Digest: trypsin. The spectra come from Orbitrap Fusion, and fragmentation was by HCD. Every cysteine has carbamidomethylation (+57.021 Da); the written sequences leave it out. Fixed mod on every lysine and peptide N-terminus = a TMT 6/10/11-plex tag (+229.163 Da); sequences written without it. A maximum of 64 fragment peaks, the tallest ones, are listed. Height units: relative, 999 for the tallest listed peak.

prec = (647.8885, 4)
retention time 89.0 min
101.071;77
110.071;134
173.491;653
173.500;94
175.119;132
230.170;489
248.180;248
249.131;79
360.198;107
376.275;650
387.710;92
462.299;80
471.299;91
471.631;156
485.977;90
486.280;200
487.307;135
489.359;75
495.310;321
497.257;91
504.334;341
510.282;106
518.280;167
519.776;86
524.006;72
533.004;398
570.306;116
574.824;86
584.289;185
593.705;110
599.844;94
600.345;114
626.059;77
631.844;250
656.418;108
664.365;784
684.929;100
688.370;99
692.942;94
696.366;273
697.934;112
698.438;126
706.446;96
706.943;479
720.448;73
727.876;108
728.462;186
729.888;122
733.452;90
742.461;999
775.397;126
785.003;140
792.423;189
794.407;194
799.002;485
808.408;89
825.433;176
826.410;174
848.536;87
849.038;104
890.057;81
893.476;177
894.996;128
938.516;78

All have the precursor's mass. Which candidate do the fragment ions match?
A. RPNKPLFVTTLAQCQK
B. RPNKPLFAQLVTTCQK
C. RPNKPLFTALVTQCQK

Choose C, RPNKPLFTALVTQCQK.

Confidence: 99%
What each peak is: 101.071 immonium Q; 230.170 tag ion; 376.275 y1; 471.631 b8^3; 487.307 y2-NH3; 495.310 b9^3; 504.334 y2; 533.004 b10^3; 656.418 b7^2; 664.365 y3; 697.934 b8-H2O^2; 698.438 b8-H2O^2+i; 706.943 b8^2; 733.452 b9-H2O^2; 742.461 b9^2; 775.397 y4-NH3; 792.423 y4; 799.002 b10^2; 848.536 b11^2; 849.038 b11^2+i; 890.057 b12-H2O^2; 893.476 y5
Probable second peptide in the scan: KM(+15.99)EGDLNEMEIQLSHANR [z=4] - 175.119 y1; 360.198 y3; 497.257 y4; 584.289 y5; 825.433 y7; 938.516 y8